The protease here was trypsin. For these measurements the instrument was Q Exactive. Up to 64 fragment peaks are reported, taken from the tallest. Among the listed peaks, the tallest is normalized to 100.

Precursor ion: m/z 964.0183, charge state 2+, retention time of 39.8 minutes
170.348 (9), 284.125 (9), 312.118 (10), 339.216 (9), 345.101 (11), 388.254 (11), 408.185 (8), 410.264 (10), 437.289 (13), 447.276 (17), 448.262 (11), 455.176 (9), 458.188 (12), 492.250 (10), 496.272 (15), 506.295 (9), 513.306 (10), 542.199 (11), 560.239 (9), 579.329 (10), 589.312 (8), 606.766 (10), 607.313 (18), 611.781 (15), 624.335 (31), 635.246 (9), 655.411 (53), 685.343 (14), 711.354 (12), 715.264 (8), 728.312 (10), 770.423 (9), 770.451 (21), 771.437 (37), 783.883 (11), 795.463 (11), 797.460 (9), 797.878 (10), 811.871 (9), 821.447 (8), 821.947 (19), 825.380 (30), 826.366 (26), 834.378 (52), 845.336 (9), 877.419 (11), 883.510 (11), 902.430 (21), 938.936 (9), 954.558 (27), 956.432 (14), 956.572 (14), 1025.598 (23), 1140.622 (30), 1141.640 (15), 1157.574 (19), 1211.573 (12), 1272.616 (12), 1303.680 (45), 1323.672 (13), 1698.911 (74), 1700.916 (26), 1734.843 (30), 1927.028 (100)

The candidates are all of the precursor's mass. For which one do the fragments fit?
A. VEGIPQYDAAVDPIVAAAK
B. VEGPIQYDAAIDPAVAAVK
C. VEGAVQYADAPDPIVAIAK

VEGPIQYDAAIDPAVAAVK, choice B.

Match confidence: 99%
Assigned peaks: y4 (388.254), y7 (655.411), y8 (770.451), y9 (883.510), y10 (954.558), y11 (1025.598), y11^2 (513.306), y12 (1140.622), y13 (1303.680), y16^2 (821.447), y17 (1698.911), b5 (496.272), b6 (624.335), b8 (902.430), b11 (1157.574), b12 (1272.616), b6-17 (607.313), b9-17 (956.432), internal EGP (284.125)